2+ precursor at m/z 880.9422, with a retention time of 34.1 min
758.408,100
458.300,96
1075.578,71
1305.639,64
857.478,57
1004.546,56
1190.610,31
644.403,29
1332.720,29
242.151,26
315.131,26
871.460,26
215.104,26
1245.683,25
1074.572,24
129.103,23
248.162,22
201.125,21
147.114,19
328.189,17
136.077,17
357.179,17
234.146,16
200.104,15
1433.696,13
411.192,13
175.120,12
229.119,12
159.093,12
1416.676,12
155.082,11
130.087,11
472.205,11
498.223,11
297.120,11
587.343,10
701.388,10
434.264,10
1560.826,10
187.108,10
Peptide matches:
1) VDLQDDAFVGNEPLTK, probability 99%
Mods: none | Elemental formula: C77H121N19O28 | Calculated monoisotopic mass: 1759.8628 Da | Precursor mass error: +4.0 ppm | Explained intensity: 71% | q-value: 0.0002 | Organism: Equus caballus | Precursor neutral mass: 1759.870 Da | Stretches of unproven order: V1-D2, P13-L14
Peak labels:
- 147.114: y1+
- 248.162: y2+
- 458.300: y4+
- 587.343: y5+
- 701.388: y6+
- 758.408: y7+
- 857.478: y8+
- 1004.546: y9+
- 1075.578: y10+
- 1190.610: y11+
- 1305.639: y12+
- 1433.696: y13+
- 215.104: b2+
- 328.189: b3+
- 129.103: y1-H2O+
- 130.087: y1-NH3+
- 1416.676: y13-NH3+
- 187.108: a2+
- 201.125: int DL-CO
- 229.119: int DL
- 242.151: int LQ
- 357.179: int DLQ
- 472.205: int DLQD
Apparently also in the isolation window: QADLSGITEEAPLTVSK (2+), giving b2+ 200.104, y2+ 234.146, b3+ 315.131, y4+ 434.264, y6+ 644.403, y10+ 1074.572

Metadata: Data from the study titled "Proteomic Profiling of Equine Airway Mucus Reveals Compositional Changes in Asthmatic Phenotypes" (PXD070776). Origin (species): Equus caballus. The sample: material: airway mucus from bronchoalveolar lavage fluid; extract: Alcian Blue precipitated mucus pellet, FASP tryptic digest. The digest was prepared with trypsin. Instrument: Q Exactive HF, HCD.